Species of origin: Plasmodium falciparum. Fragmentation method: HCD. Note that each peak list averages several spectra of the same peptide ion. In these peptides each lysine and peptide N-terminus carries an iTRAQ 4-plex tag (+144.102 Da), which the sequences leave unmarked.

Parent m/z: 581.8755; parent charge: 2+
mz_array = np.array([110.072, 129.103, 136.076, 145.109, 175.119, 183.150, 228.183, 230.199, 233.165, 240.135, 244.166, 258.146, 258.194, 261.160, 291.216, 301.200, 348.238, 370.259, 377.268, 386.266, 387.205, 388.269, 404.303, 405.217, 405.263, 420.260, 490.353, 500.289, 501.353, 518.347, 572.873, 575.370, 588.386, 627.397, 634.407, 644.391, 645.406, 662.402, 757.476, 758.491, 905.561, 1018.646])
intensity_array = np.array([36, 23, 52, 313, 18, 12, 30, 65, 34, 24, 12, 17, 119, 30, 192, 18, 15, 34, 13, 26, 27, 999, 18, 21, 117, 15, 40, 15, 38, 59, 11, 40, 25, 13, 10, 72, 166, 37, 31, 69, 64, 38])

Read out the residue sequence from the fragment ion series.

Given a precursor m/z of 581.8755 and a charge of 2+, the neutral mass equals 1161.736 Da.

y-ion series, C-terminus onward, starting at 19.018 (water plus a proton):
y1 291.216: +272.198 = K(+144.10)
y2 388.269: +97.053 = P
y3 501.353: +113.084 = L/I
y4 588.386: +87.033 = S
y5 645.406: +57.020 = G
y6 758.491: +113.085 = L/I
y7 905.561: +147.070 = F
Subtract the last y ion from the whole peptide (MH+): 257.18 = L/I with the terminal +144.10

b ions, from the N-terminus, starting at a proton (1.007):
b1 258.194: +257.187 = L/I with the terminal +144.10
b2 405.263: +147.069 = F
b3 518.347: +113.084 = L/I
b4 575.370: +57.023 = G
b5 662.402: +87.032 = S
Mass difference, last b ion to MH+ minus H2O: 482.33 = a gap that this step does not resolve

IFIGSIPK is the matched peptide, and its calculated mass is 1161.737 Da. Note that the steps do not separate L from I.

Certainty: 99%
Peak annotations:
whole tag 145.11
a1+ 230.20
FI-CO internal 233.17
IGS-H2O internal 240.14
IGS internal 258.15
b1+ 258.19
FI internal 261.16
y1+ 291.22
y2-H2O+ 370.26
a2+ 377.27
y2+ 388.27
FIGS internal 405.22
b2+ 405.26
a3+ 490.35
y3+ 501.35
b3+ 518.35
parent-H2O++ 572.87
b4+ 575.37
y4+ 588.39
y5-H2O+ 627.40
a5+ 634.41
b5-H2O+ 644.39
y5+ 645.41
b5+ 662.40
b6-H2O+ 757.48
y6+ 758.49
y7+ 905.56